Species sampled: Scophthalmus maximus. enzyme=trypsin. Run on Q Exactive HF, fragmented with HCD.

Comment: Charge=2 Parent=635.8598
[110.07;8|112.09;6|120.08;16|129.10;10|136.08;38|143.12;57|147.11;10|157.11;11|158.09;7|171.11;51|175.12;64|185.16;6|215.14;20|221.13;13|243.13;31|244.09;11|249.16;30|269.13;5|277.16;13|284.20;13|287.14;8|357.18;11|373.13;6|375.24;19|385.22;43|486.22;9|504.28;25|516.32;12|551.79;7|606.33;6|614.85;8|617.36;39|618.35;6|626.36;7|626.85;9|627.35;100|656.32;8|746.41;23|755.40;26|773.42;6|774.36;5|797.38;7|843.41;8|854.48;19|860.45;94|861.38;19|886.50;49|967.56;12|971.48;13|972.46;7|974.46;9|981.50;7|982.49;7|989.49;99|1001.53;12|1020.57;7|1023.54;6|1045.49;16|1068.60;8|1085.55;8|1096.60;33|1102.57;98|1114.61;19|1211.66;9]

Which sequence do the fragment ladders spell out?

The precursor appears at m/z 635.8598 with charge 2+; its neutral mass is 1269.705 Da.

y-ion ladder, read starting at the C-terminus, from H2O plus a proton (19.018):
y1 175.12: +156.10 = R
y(n) 516.32: +341.20 = a stretch of undetermined residues
y(n) 773.42: +257.10 = a mass that would fit A + W, or C(+57.02) + P, or E + Q
y(n) 886.50: +113.08 = L/I
y(n) 1001.53: +115.03 = D
y(n) 1114.61: +113.08 = L/I
Beyond the last y ion, up to the whole peptide (MH+): 156.10 = R

The b series is read from the N-terminus and starts from a proton (1.007):
b(n) 385.22: +384.21 = a stretch of undetermined residues
b(n) 626.36: +241.14 = a mass that would fit L/I + Q
b(n) 755.40: +129.04 = E
b(n) 854.48: +99.08 = V
b(n) 967.56: +113.08 = L/I
b(n) 1096.60: +129.04 = E
Taking water and the last b ion from MH+ leaves 156.10 = R

b 626.36 plus y 773.42 differs from the neutral mass plus two protons by 128.06 = Q

The matching sequence is RIDLQEVLER, which has a calculated mass of 1269.704 Da. The steps do not tell L from I, so the letters chosen there are not shown by the ladders.

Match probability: 99%
Matched peaks: {"imm R-NH3": 112.09, "y1-H2O": 157.11, "y1-NH3": 158.09, "y1": 175.12, "y2-NH3": 287.14, "DLQ internal": 357.18, "b3": 385.22, "DLQE internal": 486.22, "y4": 516.32, "b5": 626.36, "precursor-NH3^2": 627.35, "b6": 755.40, "y6": 773.42, "b7": 854.48, "y7": 886.50, "b8": 967.56, "y8": 1001.53, "a9": 1068.60, "b9": 1096.60, "y9": 1114.61}
Likely also present: AVLENELESIR, charge 2, m/z 636.84; its peaks: b2 171.11, y3 375.24, y4 504.28, y5 617.36, b6 656.32, y6 746.41, y7 860.45, y8 989.49, y9 1102.57